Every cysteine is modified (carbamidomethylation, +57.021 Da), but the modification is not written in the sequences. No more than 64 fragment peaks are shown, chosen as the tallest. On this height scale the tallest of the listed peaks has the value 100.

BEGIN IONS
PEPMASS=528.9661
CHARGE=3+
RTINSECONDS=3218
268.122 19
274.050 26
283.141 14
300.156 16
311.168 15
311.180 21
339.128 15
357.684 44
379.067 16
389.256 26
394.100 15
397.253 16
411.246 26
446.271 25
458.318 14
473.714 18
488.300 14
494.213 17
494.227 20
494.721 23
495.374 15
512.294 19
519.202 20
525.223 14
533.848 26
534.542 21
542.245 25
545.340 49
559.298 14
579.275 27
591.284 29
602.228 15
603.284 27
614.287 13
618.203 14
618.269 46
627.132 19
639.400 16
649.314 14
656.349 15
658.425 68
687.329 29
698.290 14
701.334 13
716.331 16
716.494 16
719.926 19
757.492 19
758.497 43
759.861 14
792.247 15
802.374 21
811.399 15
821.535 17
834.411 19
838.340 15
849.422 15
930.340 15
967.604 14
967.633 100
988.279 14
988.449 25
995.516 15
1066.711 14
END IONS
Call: FCPNVPIVLVGNKK [confident]
Precursor error: -5.9 ppm
Bond coverage: 7 of 13
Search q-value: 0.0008
Observed mass: 1583.876 Da
Termini: one end was not made by the enzyme
Order not fixed by the main ion series: F1-C2, P3-N4, P6-I7, G11-K14
Matched peaks:
y9	967.633
y6	658.425
y5	545.340
b5	618.269
y10^2	533.848
y4	446.271
b4	519.202
y7	757.492
y12^2	639.400
b6-17	698.290

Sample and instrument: The sample was obtained from Adineta vaga. Recorded for this sample: material: whole animal soluble protein extract. Enzyme: trypsin. MS instrument: timsTOF Pro.